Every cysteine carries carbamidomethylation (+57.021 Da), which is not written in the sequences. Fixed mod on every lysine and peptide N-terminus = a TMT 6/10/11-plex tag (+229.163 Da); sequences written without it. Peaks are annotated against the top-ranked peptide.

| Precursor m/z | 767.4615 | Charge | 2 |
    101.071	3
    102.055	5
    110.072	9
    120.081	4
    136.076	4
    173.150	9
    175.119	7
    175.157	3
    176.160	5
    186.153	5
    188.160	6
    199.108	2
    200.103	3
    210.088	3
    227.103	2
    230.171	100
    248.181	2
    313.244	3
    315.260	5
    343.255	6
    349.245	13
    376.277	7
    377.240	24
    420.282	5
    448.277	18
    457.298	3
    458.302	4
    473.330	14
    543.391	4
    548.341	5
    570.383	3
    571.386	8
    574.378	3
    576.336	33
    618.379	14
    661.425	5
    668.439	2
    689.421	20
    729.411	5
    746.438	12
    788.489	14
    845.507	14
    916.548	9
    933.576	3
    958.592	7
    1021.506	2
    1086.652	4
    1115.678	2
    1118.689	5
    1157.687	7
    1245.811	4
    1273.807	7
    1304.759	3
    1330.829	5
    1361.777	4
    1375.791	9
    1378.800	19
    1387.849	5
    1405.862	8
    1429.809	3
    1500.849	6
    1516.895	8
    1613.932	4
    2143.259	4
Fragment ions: 618.38 y4+; 746.44 y5+; 845.51 y6+; 958.59 y7+; 1086.65 y8+; 1157.69 y9+; 377.24 b1+; 448.28 b2+; 576.34 b3+; 689.42 b4+; 788.49 b5+; 916.55 b6+; 1273.81 b7+; 1330.83 b8+; 1387.85 b9+; 729.41 y5-NH3+; 349.25 a1+; 420.28 a2+; 548.34 a3+; 661.43 a4+; 1245.81 a7+; 200.10 AQ internal; 101.07 immonium Q; 120.08 immonium F; 230.17 whole tag
Best hit: FAQIVQKGGQ (confidence 99%)
Mods: only the fixed ones
Elemental formula: C64[13C]8H118N16[15N]2O18
Calculated mass: 1532.9081 Da
Intensity explained: 63%
Cleavages seen: 9 of 9
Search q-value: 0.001
Species: Homo sapiens
Precursor neutral mass: 1532.908 Da
Residues the ladder does not order: none

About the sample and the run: Sample source (organism): Homo sapiens. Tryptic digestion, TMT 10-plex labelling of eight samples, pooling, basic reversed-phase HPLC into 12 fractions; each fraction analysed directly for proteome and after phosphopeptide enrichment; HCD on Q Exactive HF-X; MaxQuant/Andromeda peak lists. Proteolysis: trypsin. Acquired on Q Exactive HF-X. Multiply charged fragments may be listed at their singly charged m/z, since the data were charge-deconvoluted.